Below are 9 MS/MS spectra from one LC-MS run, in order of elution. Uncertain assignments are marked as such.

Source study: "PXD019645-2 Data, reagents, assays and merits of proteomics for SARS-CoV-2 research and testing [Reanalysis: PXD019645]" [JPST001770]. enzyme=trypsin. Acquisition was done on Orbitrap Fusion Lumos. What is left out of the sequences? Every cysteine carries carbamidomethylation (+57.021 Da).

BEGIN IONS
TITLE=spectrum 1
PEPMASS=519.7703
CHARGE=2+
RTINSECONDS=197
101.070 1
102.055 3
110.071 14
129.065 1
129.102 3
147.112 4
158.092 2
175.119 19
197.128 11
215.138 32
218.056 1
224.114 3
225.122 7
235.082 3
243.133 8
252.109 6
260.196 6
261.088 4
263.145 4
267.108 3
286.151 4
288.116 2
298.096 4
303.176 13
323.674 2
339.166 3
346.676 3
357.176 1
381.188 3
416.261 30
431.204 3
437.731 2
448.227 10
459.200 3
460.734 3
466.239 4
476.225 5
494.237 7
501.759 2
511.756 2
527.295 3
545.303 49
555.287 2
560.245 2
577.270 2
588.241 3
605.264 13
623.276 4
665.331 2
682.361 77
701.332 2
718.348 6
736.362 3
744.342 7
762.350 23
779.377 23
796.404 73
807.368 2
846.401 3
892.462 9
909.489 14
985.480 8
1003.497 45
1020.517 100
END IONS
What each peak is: 175.119 [y1 +R], 303.176 [y2 +Q], 416.261 [y3 +I], 545.303 [y4 +E], 682.361 [y5 +H], 796.404 [y6 +N], 909.489 [y7 +L], 243.133 [b2 +EL], 357.176 [b3 +N], 494.237 [b4 +H], 623.276 [b5 +E], 736.362 [b6 +I], 158.092 [y1-NH3], 286.151 [y2-NH3], 527.295 [y4-H2O], 665.331 [y5-NH3], 779.377 [y6-NH3], 892.462 [y7-NH3], 225.122 [b2-H2O], 339.166 [b3-H2O], 476.225 [b4-H2O], 605.264 [b5-H2O], 718.348 [b6-H2O], 846.401 [b7-H2O], 102.055 [a1], 215.138 [a2], 466.239 [a4], 224.114 [internal-NH-CO], 252.109 [internal-NH], 267.108 [internal-HE], 101.070 [immonium Q], 110.071 [immonium H]
Assignment: ELNHEIQR (0.99)
Intensity explained: 62%
Measured neutral mass: 1037.526 Da

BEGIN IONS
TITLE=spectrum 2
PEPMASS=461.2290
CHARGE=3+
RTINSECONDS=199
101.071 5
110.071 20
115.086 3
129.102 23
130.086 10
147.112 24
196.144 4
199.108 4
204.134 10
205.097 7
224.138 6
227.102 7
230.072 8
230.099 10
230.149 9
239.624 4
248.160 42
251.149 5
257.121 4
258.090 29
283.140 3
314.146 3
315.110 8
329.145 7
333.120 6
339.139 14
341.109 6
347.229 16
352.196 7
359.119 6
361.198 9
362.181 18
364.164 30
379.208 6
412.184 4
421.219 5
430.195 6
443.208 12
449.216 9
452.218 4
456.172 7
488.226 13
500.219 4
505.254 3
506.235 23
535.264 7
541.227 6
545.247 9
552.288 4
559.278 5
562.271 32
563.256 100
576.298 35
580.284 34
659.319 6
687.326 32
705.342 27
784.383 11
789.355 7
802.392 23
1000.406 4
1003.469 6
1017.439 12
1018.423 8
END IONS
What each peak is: 147.112 [y1 +K], 248.160 [y2 +T], 347.229 [y3 +V], 576.298 [y5 +ND], 705.342 [y6 +E], 802.392 [y7 +P], 1003.469 [y10 +SGG], 379.208 [b3 +QLH], 580.284 [b6 +SGG], 129.102 [y1-H2O], 130.086 [y1-NH3], 230.149 [y2-H2O], 687.326 [y6-H2O], 784.383 [y7-H2O], 224.138 [b2-H2O], 361.198 [b3-H2O], 362.181 [b3-NH3], 449.216 [b4-NH3], 505.254 [b5-H2O], 506.235 [b5-NH3], 562.271 [b6-H2O], 563.256 [b6-NH3], 659.319 [b7-H2O], 789.355 [b8-NH3], 1017.439 [b10-H2O], 1018.423 [b10-NH3], 101.071 [a1], 552.288 [a6], 199.108 [internal-PE-CO], 227.102 [internal-PE], 251.149 [internal-LH], 329.145 [internal-NDV], 339.139 [internal-HSGG], 341.109 [internal-END-H2O], 359.119 [internal-END], 430.195 [internal-NDVT], 456.172 [internal-PEND], 110.071 [immonium H]
Assignment: QLHSGGPENDVTK (0.99)
Intensity explained: 75%
Measured neutral mass: 1380.665 Da

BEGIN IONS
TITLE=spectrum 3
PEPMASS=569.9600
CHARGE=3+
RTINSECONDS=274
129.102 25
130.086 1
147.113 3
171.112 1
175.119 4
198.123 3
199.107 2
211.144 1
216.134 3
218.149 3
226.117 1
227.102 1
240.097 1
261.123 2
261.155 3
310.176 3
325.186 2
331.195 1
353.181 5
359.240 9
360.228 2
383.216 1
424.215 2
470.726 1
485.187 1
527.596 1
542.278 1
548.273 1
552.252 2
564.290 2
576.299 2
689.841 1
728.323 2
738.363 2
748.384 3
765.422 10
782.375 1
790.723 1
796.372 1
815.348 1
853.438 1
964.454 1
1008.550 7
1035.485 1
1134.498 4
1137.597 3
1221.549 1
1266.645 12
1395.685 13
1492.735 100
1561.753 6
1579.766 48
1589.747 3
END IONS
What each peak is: 175.119 [y1 +R], 359.240 [y3 +LA], 765.422 [y7], 383.216 [y7^2], 1008.550 [y9 +SR], 1137.597 [y10 +E], 1266.645 [y11 +E], 1395.685 [y12 +E], 1492.735 [y13 +P], 1579.766 [y14 +S], 216.134 [b2 +KS], 738.363 [y13-NH3^2], 1561.753 [y14-H2O], 198.123 [b2-H2O], 199.107 [b2-NH3], 424.215 [b4-H2O], 227.102 [internal-PE], 485.187 [internal-PEEE], 728.323 [internal-PEEESR]
Assignment: KSPEEESRPPPDLAR (0.99)
Intensity explained: 72%
Measured neutral mass: 1706.858 Da

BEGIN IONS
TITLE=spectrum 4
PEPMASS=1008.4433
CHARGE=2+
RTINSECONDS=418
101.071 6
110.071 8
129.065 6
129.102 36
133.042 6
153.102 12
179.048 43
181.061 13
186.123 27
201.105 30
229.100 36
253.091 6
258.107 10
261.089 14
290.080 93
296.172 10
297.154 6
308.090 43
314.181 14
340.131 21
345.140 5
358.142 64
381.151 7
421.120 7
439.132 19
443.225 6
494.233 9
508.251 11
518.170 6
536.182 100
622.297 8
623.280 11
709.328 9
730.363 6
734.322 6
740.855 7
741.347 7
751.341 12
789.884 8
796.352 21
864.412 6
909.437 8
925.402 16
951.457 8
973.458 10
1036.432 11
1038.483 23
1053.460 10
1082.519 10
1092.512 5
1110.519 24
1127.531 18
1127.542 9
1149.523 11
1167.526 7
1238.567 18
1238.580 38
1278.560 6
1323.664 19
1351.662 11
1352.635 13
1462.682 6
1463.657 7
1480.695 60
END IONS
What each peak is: 179.048 [y1 +C], 308.090 [y2 +E], 439.132 [y3 +M], 536.182 [y4 +P], 186.123 [b2 +GK], 314.181 [b3 +Q], 443.225 [b4 +E], 730.363 [b7 +SSL], 973.458 [b9 +QD], 1110.519 [b10 +H], 1238.580 [b11 +Q], 1351.662 [b12 +I], 1480.695 [b13 +E], 740.855 [b13^2], 290.080 [y2-H2O], 421.120 [y3-H2O], 518.170 [y4-H2O], 296.172 [b3-H2O], 297.154 [b3-NH3], 1092.512 [b10-H2O], 1462.682 [b13-H2O], 1463.657 [b13-NH3], 1082.519 [a10], 1323.664 [a12], 201.105 [internal-PM-CO], 229.100 [internal-PM], 253.091 [internal-DH], 258.107 [internal-QE], 261.089 [internal-ME], 340.131 [internal-EPM-H2O], 345.140 [internal-QES], 358.142 [internal-EPM], 381.151 [internal-QDH], 494.233 [internal-LQDH], 508.251 [internal-HQIE], 101.071 [immonium Q], 110.071 [immonium H], 133.042 [immonium C(cam)]
Assignment: GKQESSLQDHQIEPMEC (0.99)
Intensity explained: 72%
Measured neutral mass: 2014.872 Da

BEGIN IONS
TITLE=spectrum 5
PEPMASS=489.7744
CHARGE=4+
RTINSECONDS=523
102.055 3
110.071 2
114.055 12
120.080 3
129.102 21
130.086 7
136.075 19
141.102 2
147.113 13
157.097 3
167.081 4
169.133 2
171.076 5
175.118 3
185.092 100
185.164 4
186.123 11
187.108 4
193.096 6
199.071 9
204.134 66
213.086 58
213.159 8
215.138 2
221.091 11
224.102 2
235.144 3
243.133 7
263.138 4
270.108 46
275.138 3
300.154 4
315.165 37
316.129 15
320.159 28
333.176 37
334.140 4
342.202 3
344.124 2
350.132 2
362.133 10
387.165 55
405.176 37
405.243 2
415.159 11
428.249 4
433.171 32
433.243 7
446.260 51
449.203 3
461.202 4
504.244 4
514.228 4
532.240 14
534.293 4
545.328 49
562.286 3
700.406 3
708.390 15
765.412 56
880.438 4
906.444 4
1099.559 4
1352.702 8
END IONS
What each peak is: no ion series assigned
Assignment: unidentified
Measured neutral mass: 1955.068 Da

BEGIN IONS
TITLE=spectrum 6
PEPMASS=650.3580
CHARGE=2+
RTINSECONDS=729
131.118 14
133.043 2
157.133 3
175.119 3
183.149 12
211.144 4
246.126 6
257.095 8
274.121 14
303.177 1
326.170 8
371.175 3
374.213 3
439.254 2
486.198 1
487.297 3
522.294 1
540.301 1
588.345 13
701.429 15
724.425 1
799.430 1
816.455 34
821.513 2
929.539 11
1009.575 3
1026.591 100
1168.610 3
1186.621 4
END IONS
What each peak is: 175.119 [y1 +R], 303.177 [y2 +Q], 374.213 [y3 +A], 487.297 [y4 +L], 588.345 [y5 +T], 701.429 [y6 +I], 816.455 [y7 +D], 929.539 [y8 +I], 1026.591 [y9 +P], 1186.621 [y10 +C], 274.121 [b2 +IC], 371.175 [b3 +P], 799.430 [y7-NH3], 1168.610 [y10-H2O], 246.126 [a2], 183.149 [internal-PI-CO], 211.144 [internal-PI], 326.170 [internal-PID], 439.254 [internal-PIDI], 486.198 [internal-CPID], 540.301 [internal-PIDIT], 133.043 [immonium C(cam)]
Assignment: ICPIDITLAQR (0.99)
Intensity explained: 88%
Measured neutral mass: 1298.701 Da

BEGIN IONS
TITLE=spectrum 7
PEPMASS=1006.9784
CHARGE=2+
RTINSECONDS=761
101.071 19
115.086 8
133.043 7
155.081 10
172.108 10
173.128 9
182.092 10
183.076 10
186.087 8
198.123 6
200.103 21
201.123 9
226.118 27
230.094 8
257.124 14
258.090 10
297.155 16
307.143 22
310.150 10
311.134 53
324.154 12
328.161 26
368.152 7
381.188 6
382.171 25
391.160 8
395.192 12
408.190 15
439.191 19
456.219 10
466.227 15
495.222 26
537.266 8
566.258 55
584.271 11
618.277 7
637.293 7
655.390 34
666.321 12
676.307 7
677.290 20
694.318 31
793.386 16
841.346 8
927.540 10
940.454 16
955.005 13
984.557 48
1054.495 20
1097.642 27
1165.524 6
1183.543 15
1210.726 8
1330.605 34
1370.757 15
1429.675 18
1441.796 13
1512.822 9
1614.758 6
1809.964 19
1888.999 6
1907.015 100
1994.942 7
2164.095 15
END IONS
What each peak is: 307.143 [y2 +CK], 408.190 [y3 +T], 495.222 [y4 +S], 566.258 [y5 +A], 694.318 [y6 +Q], 793.386 [y7 +V], 940.454 [y8 +F], 1054.495 [y9 +N], 1183.543 [y10 +E], 1330.605 [y11 +F], 1429.675 [y12 +V], 1614.758 [y14 +GQ], 200.103 [b2 +QA], 328.161 [b3 +Q], 456.219 [b5 +AG], 391.160 [y3-NH3], 676.307 [y6-H2O], 677.290 [y6-NH3], 1165.524 [y10-H2O], 182.092 [b2-H2O], 183.076 [b2-NH3], 310.150 [b3-H2O], 311.134 [b3-NH3], 381.188 [b4-H2O], 382.171 [b4-NH3], 439.191 [b5-NH3], 666.321 [b7-NH3], 101.071 [a1], 172.108 [a2], 186.087 [internal-GQ], 257.124 [internal-QAG], 133.043 [immonium C(cam)]
Assignment: QAQAGQVFENFVQASTCK (0.99)
Intensity explained: 53%
Measured neutral mass: 2011.942 Da

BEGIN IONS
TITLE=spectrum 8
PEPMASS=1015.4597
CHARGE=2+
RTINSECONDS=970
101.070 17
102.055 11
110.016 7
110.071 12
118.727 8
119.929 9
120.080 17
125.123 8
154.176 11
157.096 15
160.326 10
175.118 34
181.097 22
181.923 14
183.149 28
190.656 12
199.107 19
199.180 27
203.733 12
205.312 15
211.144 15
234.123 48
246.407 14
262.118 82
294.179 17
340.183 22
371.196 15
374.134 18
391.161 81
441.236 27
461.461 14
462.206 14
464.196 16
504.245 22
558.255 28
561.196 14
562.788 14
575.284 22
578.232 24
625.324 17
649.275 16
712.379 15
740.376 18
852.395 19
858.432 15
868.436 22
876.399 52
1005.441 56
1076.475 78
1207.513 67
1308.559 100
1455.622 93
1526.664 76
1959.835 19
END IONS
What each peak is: 175.118 [y1 +R], 464.196 [y3 +CE], 578.232 [y4 +N], 649.275 [y5 +A], 876.399 [y7 +NL], 1005.441 [y8 +E], 1076.475 [y9 +A], 1207.513 [y10 +M], 1308.559 [y11 +T], 1455.622 [y12 +F], 1526.664 [y13 +A], 262.118 [b2 +NF], 391.161 [b3 +E], 504.245 [b4 +L], 575.284 [b5 +A], 374.134 [b3-NH3], 558.255 [b5-NH3], 234.123 [a2], 102.055 [immonium E], 120.080 [immonium F]
Assignment: NFELAFTMAENLANCER (0.99)
Intensity explained: 64%
Measured neutral mass: 2028.905 Da

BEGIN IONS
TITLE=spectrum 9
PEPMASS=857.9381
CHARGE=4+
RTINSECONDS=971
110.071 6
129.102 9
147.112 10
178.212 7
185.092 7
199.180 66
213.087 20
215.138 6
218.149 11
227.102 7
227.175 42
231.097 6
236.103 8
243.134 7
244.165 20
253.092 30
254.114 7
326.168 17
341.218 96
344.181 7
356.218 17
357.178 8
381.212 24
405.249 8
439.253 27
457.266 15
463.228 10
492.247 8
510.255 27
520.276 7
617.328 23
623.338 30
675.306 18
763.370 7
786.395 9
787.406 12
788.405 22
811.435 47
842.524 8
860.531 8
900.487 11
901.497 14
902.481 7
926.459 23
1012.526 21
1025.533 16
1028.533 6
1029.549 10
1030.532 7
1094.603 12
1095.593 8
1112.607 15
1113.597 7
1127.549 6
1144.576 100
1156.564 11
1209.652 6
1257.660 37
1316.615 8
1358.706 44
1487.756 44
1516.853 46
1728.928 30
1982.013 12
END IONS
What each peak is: 147.112 [y1 +K], 244.165 [y2 +P], 341.218 [y3 +P], 811.435 [y7], 926.459 [y8 +D], 1025.533 [y9 +V], 1156.564 [y10 +M], 1316.615 [y11 +C], 253.092 [b2 +HD], 463.228 [b4 +PL], 675.306 [b6 +PD], 1112.607 [b10], 1209.652 [b11 +P], 1516.853 [b14 +PPL], 1728.928 [b16 +PD], 129.102 [y1-H2O], 1094.603 [b10-H2O], 1095.593 [b10-NH3], 1982.013 [b19-H2O], 326.168 [internal-DPL], 405.249 [internal-PPPL], 520.276 [internal-PLPDP], 617.328 [internal-PPPLPD], 110.071 [immonium H]
Assignment: HDPLPDPLKVPPPLPDPSSICMVDPEMLPPK (0.99)
Intensity explained: 40%
Measured neutral mass: 3427.723 Da